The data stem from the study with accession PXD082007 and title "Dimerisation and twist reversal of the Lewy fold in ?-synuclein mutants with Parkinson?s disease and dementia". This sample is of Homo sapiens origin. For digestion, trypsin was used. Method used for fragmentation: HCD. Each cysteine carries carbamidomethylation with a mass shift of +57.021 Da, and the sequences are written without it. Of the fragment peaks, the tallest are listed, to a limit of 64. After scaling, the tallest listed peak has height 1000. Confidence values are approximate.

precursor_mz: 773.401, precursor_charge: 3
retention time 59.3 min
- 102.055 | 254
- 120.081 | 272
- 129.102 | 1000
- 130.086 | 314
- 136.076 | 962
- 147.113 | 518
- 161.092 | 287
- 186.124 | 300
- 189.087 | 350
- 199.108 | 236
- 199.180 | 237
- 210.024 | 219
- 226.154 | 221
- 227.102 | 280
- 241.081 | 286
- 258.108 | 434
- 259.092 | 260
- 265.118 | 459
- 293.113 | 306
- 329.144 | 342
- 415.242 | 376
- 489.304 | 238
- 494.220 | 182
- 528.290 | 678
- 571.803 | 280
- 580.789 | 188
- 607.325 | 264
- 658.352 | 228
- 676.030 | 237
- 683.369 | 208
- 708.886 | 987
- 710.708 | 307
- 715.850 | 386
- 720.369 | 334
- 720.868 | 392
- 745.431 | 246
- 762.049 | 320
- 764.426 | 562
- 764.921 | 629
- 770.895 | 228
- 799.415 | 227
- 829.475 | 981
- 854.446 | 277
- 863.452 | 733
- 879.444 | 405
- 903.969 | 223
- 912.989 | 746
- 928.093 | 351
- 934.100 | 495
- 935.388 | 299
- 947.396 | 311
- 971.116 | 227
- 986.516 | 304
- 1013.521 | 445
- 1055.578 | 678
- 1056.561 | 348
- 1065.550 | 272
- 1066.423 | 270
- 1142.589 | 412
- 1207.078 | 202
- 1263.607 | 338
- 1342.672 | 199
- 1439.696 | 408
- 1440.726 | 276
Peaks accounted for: 147.113 y1 +K; 489.304 y4 +QTL; 829.475 y7 +PKD; 415.242 y7++; 1055.578 y9 +PE; 528.290 y9++; 1142.589 y10 +S; 571.803 y10++; 607.325 y11++ +A; 1342.672 y12 +E; 720.369 y13++ +P; 770.895 y14++ +T; 863.452 y16++ +GK; 912.989 y17++ +V; 986.516 y18++ +F; 1065.550 y20++ +SA; 710.708 y20+++; 189.087 b2 +TS; 494.220 b5 +SAF; 879.444 b9; 1263.607 b13; 129.102 y1-H2O; 130.086 y1-NH3; 854.446 y16-H2O++; 903.969 y17-H2O++; 1013.521 y19-NH3++; 1056.561 y20-H2O++; 258.108 b3-H2O; 329.144 b4-H2O; 161.092 a2; 186.124 int(GK); 199.108 int(TP); 226.154 int(PK); 227.102 int(PE); 683.369 int(PKDQTL); 102.055 imm(E); 120.081 imm(F); 720.868 y13++ M+1
Best hit: TSSAFVGKTPEASPEPKDQTLK (almost certain, 99%)
Modified residues: none; Molecular formula: C101H164N26O36; Monoisotopic mass: 2317.1802 Da; Backbone bonds with an ion: 13 of 21; Source protein: 26S proteasome non-ATPase regulatory subunit 1 (PSMD1, Q99460); Organism: Homo sapiens; Measured neutral mass: 2317.181 Da; Order taken from the database: T1-S2, S3-A4, G7-K8, P14-E15, P16-D18, Q19-L21